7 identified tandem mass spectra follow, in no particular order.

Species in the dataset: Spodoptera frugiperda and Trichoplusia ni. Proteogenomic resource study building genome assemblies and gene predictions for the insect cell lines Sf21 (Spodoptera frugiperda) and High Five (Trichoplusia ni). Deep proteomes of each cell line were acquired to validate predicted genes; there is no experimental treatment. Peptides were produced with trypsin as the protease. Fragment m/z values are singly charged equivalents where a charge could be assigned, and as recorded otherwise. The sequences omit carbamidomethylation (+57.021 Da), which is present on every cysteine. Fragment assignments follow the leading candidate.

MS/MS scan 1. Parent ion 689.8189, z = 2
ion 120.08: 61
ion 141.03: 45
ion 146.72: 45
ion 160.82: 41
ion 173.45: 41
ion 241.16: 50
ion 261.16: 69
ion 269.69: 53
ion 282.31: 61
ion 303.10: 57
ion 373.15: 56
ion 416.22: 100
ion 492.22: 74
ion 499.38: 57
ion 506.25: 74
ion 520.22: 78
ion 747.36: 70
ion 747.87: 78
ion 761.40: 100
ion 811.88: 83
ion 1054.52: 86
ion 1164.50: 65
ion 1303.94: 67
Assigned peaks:
y2	261.16
y6	761.40
b2	303.10
First choice: [Acetyl]-MESDIINWSNK
Match confidence: probable
Formula: C59H91N15O21S | Share of listed intensity explained: 15% | Bonds covered: 3 of 10 | Order taken from the database: M1-E2, S3-I5, I6-S9, N10-K11

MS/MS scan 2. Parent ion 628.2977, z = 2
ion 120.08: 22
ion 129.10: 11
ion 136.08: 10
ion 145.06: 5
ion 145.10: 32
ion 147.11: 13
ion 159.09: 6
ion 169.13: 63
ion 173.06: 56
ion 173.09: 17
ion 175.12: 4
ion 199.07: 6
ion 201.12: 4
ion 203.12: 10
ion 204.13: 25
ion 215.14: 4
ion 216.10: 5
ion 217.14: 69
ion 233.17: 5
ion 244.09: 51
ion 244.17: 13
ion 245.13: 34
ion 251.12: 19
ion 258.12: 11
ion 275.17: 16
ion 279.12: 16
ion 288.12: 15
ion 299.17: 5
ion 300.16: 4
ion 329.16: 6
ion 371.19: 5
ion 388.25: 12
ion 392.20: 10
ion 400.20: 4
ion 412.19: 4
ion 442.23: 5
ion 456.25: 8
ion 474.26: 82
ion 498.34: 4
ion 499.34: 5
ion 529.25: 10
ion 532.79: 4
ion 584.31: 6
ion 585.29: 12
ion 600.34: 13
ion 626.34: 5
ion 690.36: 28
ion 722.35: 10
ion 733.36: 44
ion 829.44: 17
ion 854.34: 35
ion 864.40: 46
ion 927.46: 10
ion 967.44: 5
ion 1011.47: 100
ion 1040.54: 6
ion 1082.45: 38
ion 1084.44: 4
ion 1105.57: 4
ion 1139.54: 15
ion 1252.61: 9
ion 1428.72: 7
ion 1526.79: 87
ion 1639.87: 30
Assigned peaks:
y1	147.11
y4	474.26
y6	733.36
y7	864.40
y8	1011.47
b2	245.13
b3	392.20
y1-H2O	129.10
y4-H2O	456.25
y5-NH3	585.29
a2	217.14
immonium F	120.08
First choice: LMFMMQPTEK
Match confidence: secure
Formula: C55H90N12O15S3 | Share of listed intensity explained: 36% | Bonds covered: 5 of 9 | Species: Trichoplusia ni | Order taken from the database: L1-M2, M5-Q6, P7-E9

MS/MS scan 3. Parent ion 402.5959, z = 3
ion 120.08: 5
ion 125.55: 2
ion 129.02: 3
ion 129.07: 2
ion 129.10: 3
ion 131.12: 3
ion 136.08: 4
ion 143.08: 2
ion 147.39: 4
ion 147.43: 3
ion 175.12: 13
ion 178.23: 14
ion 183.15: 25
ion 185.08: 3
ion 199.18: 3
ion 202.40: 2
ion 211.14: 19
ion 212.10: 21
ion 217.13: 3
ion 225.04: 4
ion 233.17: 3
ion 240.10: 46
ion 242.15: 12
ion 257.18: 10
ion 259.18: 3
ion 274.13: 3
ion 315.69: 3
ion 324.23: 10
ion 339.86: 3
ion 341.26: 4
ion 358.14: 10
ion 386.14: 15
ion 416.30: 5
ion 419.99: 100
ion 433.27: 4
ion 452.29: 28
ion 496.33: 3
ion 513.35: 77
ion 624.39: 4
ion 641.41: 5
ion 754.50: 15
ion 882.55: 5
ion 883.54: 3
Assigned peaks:
y1	175.12
y3	416.30
y4	513.35
y4(2+)	257.18
y5	641.41
y6	754.50
y7	882.55
b2	211.14
b3	324.23
b4	452.29
y4-NH3	496.33
y5-NH3	624.39
y7-NH3(2+)	433.27
a2	183.15
internal LQ	242.15
First choice: PLLQLQPIKR
Match confidence: probable
Formula: C56H100N16O13 | Share of listed intensity explained: 46% | Bonds covered: 7 of 9 | Order taken from the database: P1-L2, I8-K9

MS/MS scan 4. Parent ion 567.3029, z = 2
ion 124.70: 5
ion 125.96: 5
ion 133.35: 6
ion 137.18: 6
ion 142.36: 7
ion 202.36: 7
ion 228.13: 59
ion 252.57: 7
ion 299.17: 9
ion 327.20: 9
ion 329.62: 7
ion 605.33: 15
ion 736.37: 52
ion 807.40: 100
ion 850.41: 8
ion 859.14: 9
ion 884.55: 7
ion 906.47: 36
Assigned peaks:
y6	605.33
y7	736.37
y8	807.40
y9	906.47
b3	228.13
b4	327.20
First choice: AGVVAMTQSAAK
Match confidence: probable
Formula: C47H84N14O16S | Share of listed intensity explained: 77% | Bonds covered: 4 of 11 | Species: Trichoplusia ni | Order taken from the database: A1-V3, T7-K12

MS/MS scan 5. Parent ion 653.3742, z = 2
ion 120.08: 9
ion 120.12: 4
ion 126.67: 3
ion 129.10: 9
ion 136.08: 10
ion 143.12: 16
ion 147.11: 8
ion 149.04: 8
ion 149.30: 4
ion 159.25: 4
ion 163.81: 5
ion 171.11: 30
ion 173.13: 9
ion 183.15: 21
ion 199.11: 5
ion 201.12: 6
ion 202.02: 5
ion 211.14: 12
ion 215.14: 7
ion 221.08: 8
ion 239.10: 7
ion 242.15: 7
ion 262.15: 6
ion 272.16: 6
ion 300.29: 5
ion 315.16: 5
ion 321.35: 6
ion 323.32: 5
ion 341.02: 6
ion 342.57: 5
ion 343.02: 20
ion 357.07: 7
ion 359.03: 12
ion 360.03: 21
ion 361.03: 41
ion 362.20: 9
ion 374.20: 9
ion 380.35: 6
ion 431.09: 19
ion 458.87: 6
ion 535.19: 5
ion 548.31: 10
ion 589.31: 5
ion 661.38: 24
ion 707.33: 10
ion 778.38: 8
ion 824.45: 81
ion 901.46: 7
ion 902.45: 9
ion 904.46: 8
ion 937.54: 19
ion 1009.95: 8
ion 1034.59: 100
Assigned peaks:
y1	147.11
y3	362.20
y5	548.31
y6	661.38
y7	824.45
y8	937.54
y9	1034.59
b2	171.11
y1-H2O	129.10
a2	143.12
internal LS-CO	173.13
internal PL-CO	183.15
internal TP	199.11
internal LS	201.12
internal PL	211.14
internal LT	215.14
immonium Y	136.08
First choice: GLTPLYLSVTNK
Match confidence: secure
Formula: C60H100N14O18 | Share of listed intensity explained: 55% | Bonds covered: 8 of 11 | Order taken from the database: G1-L2, S8-V9, T10-N11

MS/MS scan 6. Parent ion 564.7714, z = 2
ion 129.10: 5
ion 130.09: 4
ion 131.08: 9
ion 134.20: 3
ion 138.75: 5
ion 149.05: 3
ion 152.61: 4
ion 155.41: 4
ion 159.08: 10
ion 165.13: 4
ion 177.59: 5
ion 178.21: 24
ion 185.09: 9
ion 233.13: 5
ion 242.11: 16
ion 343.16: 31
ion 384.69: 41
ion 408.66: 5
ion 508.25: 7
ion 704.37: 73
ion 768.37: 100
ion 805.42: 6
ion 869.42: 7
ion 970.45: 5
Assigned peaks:
y4	508.25
y6	768.37
y6(2+)	384.69
y7	869.42
y8	970.45
b2	159.08
y6-CH4SO	704.37
b3-H2O	242.11
b4-H2O	343.16
a2	131.08
First choice: SATTPYSVM[Oxidation]R
Match confidence: probable
Formula: C47H77N13O17S | Share of listed intensity explained: 78% | Bonds covered: 4 of 9 | Species: Trichoplusia ni | Order taken from the database: S1-A2, P5-Y6, S7-R10

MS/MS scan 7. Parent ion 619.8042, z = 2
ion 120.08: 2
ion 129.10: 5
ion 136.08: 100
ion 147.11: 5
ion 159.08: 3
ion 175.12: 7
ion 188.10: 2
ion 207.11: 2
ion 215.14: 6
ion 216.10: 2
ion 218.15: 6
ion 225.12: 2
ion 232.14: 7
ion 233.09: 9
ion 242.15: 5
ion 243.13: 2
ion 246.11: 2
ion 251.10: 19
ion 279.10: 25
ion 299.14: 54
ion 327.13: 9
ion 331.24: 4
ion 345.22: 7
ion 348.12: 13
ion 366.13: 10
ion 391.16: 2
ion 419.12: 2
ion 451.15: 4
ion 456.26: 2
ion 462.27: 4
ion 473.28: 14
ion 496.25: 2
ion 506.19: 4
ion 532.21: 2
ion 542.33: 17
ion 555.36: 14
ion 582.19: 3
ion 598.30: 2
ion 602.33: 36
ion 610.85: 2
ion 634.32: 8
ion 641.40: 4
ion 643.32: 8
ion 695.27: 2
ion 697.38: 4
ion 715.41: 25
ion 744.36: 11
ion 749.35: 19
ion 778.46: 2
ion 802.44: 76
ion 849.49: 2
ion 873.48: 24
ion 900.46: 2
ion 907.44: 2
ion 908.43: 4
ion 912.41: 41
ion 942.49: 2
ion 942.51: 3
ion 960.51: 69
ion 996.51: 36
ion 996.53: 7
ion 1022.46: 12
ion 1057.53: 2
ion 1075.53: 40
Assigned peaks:
y1	175.12
y2	232.14
y3	345.22
y4	473.28
y5	602.33
y6	715.41
y7	802.44
y8	873.48
y9	960.51
b2	279.10
b3	366.13
y4-NH3	456.26
y9-H2O	942.51
y10-H2O	1057.53
b3-H2O	348.12
b5-H2O	506.19
a2	251.10
internal SA	159.08
internal LE-CO	215.14
internal LE-H2O	225.12
internal QL	242.15
internal LE	243.13
internal SAS	246.11
immonium Y	136.08
First choice: YDSASLEQLGR
Match confidence: secure
Formula: C52H83N15O20 | Share of listed intensity explained: 56% | Bonds covered: 9 of 10 | Order taken from the database: Y1-D2